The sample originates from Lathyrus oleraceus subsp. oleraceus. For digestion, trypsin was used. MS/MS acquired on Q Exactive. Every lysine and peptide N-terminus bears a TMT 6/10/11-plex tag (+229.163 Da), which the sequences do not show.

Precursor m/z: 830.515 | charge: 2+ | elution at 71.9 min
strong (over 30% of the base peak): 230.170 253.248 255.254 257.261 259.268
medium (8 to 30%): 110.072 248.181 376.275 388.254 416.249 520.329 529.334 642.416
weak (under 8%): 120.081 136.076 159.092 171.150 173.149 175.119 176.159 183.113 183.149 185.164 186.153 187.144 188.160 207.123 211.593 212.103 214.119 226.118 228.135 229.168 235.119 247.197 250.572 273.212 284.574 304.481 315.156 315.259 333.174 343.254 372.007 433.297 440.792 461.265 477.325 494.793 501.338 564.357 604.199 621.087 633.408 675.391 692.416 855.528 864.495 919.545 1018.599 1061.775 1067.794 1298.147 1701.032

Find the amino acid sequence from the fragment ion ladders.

Neutral precursor mass: 1659.015 Da, from m/z 830.515 at charge 2+.

y ladder, starting at 19.018 for water plus a proton, read from the C-terminus:
y1 376.275: +357.257 = K(+229.16)
y2 477.325: +101.050 = T
y3 564.357: +87.032 = S
y4 692.416: +128.059 = Q
y6 919.545: +227.129 = possibly A + R, or L/I + N, or Q + V (order not shown)
y7 1018.599: +99.054 = V
Mass difference, last y ion to MH+: 641.42 = a gap, left open

With a proton (1.007) as the starting point, the b ladder from the N-terminus reads:
b1 416.249: +415.242 = W with the terminal +229.16
b2 529.334: +113.085 = L/I
b3 642.416: +113.082 = L/I
b5 855.528: +213.112 = possibly G + R, or N + V (order not shown)

The complement of y 919.545 lies 114.04 from b 855.528: N
The complement of y 692.416 lies 113.09 from b 855.528: L/I

The peptide WLLVNIQSTK is the match, with a theoretical mass of 1659.013 Da. Caveat: nothing in these steps tells L from I.

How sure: confident, 99%
Interpreted peaks: 376.275 y1, 477.325 y2, 564.357 y3, 692.416 y4, 919.545 y6, 1018.599 y7, 416.249 b1, 529.334 b2, 642.416 b3, 855.528 b5, 675.391 y4-NH3, 388.254 a1, 501.338 a2, 159.092 W immonium, 230.170 cleaved tag